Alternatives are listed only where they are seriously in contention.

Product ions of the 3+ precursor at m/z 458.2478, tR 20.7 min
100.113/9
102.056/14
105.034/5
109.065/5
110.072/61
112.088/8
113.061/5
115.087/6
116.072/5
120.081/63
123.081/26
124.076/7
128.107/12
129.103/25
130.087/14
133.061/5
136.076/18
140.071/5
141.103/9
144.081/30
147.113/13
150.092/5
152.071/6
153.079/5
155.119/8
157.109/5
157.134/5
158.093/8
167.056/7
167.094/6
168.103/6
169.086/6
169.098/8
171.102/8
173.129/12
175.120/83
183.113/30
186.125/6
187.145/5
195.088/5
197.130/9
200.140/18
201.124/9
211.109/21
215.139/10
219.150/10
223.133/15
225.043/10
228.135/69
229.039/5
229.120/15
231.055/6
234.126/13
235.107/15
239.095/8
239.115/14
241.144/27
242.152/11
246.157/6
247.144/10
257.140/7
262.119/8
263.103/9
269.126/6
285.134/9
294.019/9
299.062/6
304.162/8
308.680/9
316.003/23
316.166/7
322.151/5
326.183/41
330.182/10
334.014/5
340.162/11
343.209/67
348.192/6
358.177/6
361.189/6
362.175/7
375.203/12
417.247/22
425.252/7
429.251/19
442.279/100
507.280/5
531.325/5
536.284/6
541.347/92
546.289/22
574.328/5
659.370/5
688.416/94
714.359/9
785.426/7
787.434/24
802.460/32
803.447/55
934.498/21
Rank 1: VTTHFGAIELER
Conf.: 0.99
PTMs: none; Chemical formula: C61H97N17O19; Monoisotopic mass: 1371.7147 Da; Error: +5.0 ppm; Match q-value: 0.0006; Protein match: Uncharacterized protein (NITMOv2_0074, A0A0K2G6C3); Residues: 163-174; Taxon: Nitrospira moscoviensis; Measured neutral mass: 1371.722 Da
Interpreted peaks:
175.12 → y1
120.08 → F immonium
110.07 → H immonium
183.11 → b2-18
787.43 → y7
546.29 → y4
417.25 → y3
934.50 → y8
102.06 → E immonium
173.13 → a2
340.16 → int. TTH
242.15 → int. GAI
714.36 → b7
201.12 → b2
158.09 → y1-17
112.09 → R-17 immonium
304.16 → y2
536.28 → y9^2+
157.11 → y1-18
659.37 → y5
322.15 → int. TTH-18
Further peaks fit a co-eluting peptide: INFVVPAR/2 at m/z 458.28, with b2 228.14, y2 246.16, y3 343.21, b3 375.20, y4 442.28, y5 541.35, y6 688.42, y7 802.46

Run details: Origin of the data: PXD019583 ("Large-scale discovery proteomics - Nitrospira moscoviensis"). This sample is of Nitrospira moscoviensis origin. Experimental condition: strain: M-1; genome: NZ_CP011801.1; material: cells; medium: NOB mineral salts medium with nitrite; setting: membrane bioreactor, steady state; extract: membrane protein fraction (DDM solubilised). Digest: trypsin. Note that the instrument was Q Exactive.